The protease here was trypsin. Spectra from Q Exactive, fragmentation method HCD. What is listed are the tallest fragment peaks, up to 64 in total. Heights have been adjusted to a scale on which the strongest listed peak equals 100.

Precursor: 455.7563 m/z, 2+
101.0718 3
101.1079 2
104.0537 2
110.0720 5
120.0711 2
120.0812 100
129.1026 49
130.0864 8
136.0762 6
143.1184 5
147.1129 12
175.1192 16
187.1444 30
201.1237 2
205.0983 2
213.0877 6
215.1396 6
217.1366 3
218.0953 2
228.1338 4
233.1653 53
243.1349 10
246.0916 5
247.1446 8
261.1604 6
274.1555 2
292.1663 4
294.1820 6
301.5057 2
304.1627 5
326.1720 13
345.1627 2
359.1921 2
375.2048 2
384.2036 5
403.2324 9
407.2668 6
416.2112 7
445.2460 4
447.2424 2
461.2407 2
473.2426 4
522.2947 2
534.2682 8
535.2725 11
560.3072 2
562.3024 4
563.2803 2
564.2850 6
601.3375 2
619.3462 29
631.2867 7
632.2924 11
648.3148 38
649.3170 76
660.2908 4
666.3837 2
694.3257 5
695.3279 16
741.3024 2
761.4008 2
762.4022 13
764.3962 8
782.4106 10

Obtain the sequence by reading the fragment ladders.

The precursor is at m/z 455.7563, its charge is 2+, and its neutral mass is 909.498 Da.

The y-ion series, read from the C-terminus, with a start of 19.018 (water plus a proton):
y1 147.1129: +128.0951 = K
y2 294.1820: +147.0691 = F
y3 407.2668: +113.0848 = L/I
y4 522.2947: +115.0279 = D
y5 619.3462: +97.0515 = P
y6 782.4106: +163.0644 = Y
Gap from the last y ion to MH+: 128.09 = K

b series (read from the N-terminus; start 1.007, a proton):
b2 292.1663: +291.1590 = maybe K + Y; order not shown
b? 764.3962: +472.2299 = a gap, left open
MH+ - H2O - last b ion: 128.10 = K

Peptide: KYPDLFK | calculated mass: 909.496 Da. The ladders do not distinguish L from I.

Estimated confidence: 0.99
Fragment ions:
120.0812 imm F
129.1026 y1-H2O
619.3462 y5
326.1720 internal PDL
147.1129 y1
782.4106 y6
130.0864 y1-NH3
764.3962 b6
407.2668 y3
294.1820 y2
136.0762 imm Y
292.1663 b2
473.2426 internal PDLF
274.1555 b2-H2O
522.2947 y4
601.3375 y5-H2O
101.1079 a1
447.2424 parent-NH3^2+